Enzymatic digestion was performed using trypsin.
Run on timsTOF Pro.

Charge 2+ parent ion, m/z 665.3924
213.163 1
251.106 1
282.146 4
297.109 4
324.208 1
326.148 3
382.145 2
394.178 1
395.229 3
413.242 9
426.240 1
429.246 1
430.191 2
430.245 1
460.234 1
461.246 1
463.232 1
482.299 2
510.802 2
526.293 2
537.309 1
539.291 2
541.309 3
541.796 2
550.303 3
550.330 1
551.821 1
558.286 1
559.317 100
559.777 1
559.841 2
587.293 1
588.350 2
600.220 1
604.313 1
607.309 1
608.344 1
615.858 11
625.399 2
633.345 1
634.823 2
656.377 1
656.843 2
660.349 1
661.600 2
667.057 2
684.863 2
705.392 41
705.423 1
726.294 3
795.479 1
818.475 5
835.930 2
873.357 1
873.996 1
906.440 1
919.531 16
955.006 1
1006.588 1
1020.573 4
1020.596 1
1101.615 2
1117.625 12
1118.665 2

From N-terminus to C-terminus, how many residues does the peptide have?
13 residues long.

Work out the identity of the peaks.
537.31 = y5, 608.34 = y6, 705.39 = y7, 818.48 = y8, 919.53 = y9, 1020.57 = y10, 1117.63 = y11, 559.32 = y11 2+, 615.86 = y12 2+, 213.16 = b2, 625.40 = b6, 550.30 = y11-H2O 2+, 656.38 = p-H2O 2+, 413.24 = internal LPTT

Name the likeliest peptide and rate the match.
{"VLPTTIPAGFSVK": "99%"}

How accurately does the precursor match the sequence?
The deviation from the calculated m/z of 665.3925 is -0.1 ppm.